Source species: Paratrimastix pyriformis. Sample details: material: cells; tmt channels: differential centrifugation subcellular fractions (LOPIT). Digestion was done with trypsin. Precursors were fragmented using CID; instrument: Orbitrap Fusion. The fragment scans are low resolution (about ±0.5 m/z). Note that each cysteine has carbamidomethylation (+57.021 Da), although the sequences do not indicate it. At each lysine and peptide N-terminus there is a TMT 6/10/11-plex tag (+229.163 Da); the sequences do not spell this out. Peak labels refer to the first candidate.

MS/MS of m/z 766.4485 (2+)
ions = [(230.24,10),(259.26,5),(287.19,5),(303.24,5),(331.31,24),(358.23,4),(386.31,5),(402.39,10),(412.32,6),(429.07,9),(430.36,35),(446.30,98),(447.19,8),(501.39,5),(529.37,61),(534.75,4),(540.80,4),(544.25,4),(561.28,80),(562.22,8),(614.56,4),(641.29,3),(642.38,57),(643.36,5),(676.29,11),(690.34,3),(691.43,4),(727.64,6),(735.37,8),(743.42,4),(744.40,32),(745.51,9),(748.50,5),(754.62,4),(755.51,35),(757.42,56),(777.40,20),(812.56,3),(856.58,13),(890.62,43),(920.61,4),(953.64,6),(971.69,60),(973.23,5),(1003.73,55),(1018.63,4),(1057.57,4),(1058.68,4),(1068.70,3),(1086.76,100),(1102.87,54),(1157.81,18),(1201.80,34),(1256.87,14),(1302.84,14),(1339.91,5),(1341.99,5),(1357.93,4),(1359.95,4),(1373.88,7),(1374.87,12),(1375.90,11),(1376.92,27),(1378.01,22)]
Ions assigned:
446.30,y4
561.28,y5
676.29,y6
777.40,y7
890.62,y8
1003.73,y9
1102.87,y10
1201.80,y11
331.31,b1
430.36,b2
529.37,b3
642.38,b4
755.51,b5
856.58,b6
971.69,b7
1086.76,b8
1157.81,b9
1256.87,b10
1357.93,b11
259.26,y2-NH3
358.23,y3-NH3
544.25,y5-NH3
412.32,b2-H2O
953.64,b7-H2O
1068.70,b8-H2O
1339.91,b11-H2O
303.24,a1
402.39,a2
501.39,a3
614.56,a4
727.64,a5
1058.68,a8
757.42,p-H2O^2
447.19,y4 iso1
562.22,y5 iso1
643.36,b4 iso1
Peptide matches:
1. TVVLLTDDAVTR, 0.99
PTMs: only the fixed ones
Elemental formula: C64[13C]4H119N16[15N]O22
Precursor mass error: +0.3 ppm
Intensity explained: 81%
Cleavages seen: 11 of 11
Taxon: Paratrimastix pyriformis
Observed mass: 1530.882 Da
Residues the ladder does not order: none